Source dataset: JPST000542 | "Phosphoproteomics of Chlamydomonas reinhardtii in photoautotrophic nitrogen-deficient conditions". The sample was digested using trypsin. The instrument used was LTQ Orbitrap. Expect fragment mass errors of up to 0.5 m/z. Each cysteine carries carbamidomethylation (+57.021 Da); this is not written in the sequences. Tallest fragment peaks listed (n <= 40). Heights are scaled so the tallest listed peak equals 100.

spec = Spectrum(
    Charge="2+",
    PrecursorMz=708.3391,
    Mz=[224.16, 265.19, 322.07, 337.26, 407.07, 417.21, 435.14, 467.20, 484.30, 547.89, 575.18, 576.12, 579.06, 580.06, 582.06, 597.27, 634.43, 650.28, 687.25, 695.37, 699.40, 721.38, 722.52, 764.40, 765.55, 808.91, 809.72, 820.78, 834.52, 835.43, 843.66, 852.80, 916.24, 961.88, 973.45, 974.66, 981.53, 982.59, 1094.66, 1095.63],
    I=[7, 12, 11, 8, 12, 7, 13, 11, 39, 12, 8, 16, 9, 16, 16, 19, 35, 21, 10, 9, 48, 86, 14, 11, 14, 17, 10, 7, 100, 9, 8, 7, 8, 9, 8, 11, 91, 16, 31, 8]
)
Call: S[Phospho]PGLFISPQAYR
Estimated confidence: confident
Close rivals: -
Precursor mass error: -0.7 ppm
Intensity explained: 73%
Observed mass: 1414.664 Da
Order not shown by the fragments: S1-P2, P8-R12
Fragment ions:
- 224.16: b3-H3PO4
- 265.19: b2
- 322.07: b3
- 337.26: b4-H3PO4
- 417.21: b4-H2O
- 435.14: b4
- 484.30: b5-H3PO4
- 547.89: y9++
- 597.27: b6-H3PO4
- 634.43: y5
- 695.37: b6
- 699.40: p-H2O++
- 721.38: y6
- 722.52: y6 13C
- 764.40: b7-H2O
- 834.52: y7
- 835.43: y7 13C
- 981.53: y8
- 982.59: y8 13C
- 1094.66: y9
- 1095.63: y9 13C